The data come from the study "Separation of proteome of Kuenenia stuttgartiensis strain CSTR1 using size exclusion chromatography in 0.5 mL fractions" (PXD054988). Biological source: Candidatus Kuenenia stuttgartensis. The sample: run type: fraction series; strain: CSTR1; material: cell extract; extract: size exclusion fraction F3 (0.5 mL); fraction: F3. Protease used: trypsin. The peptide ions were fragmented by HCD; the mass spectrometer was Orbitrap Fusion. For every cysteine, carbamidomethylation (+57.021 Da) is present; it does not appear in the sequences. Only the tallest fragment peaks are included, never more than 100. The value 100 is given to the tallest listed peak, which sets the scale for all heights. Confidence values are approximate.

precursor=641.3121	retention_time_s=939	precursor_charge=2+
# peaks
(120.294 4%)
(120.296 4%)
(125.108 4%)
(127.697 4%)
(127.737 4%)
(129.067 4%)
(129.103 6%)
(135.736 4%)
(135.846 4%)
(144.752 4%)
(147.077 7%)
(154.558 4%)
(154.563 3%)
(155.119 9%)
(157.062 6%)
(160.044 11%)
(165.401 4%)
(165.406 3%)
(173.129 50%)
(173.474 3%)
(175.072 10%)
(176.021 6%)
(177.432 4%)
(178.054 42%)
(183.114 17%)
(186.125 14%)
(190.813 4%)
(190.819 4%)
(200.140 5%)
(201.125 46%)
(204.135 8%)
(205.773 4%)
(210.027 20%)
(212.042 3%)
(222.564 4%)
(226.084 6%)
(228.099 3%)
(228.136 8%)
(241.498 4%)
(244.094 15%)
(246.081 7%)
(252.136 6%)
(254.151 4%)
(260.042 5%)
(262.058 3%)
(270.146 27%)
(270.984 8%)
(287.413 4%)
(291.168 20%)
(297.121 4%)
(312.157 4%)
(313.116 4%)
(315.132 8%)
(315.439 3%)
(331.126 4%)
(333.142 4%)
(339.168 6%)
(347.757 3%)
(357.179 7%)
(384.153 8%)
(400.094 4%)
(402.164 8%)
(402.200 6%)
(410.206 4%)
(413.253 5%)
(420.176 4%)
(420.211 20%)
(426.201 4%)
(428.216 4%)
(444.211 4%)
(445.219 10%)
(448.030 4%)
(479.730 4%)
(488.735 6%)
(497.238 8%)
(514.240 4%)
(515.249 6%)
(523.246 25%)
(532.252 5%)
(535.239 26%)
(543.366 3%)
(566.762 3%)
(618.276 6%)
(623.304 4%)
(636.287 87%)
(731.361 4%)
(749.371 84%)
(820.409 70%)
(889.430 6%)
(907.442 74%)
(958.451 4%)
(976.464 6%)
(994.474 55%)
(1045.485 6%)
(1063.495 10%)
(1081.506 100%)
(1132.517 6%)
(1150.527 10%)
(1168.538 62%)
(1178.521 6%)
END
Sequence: LSSSSALTDESGK 99%
Modified residues: none
Calculated monoisotopic mass: 1280.6096 Da
Share of listed intensity explained: 69%
Backbone bonds with an ion: 11 of 12
From protein: Exported protein (KsCSTR_20780, Q1Q2W2)
Species: Kuenenia stuttgartiensis
Observed mass: 1280.610 Da
Peak labels: y2 at 204.135, y3 at 291.168, y4 at 420.211, y5 at 535.239, y6 at 636.287, y7 at 749.371, y8 at 820.409, y9 at 907.442, y10 at 994.474, y11 at 1081.506, y12 at 1168.538, b2 at 201.125, y1-H2O at 129.103, y2-H2O at 186.125, y4-H2O at 402.200, y6-H2O at 618.276, y7-H2O at 731.361, y9-H2O at 889.430, y9-H2O²⁺ at 445.219, y10-H2O at 976.464, y10-H2O²⁺ at 488.735, y11-H2O at 1063.495, y11-H2O²⁺ at 532.252, y12-H2O at 1150.527, b2-H2O at 183.114, b3-H2O at 270.146, b4-H2O at 357.179, b5-H2O at 444.211, b6-H2O at 515.249, a2 at 173.129, int SS-CO at 147.077, int SS-H2O at 157.062, int SS at 175.072, int SSSA at 333.142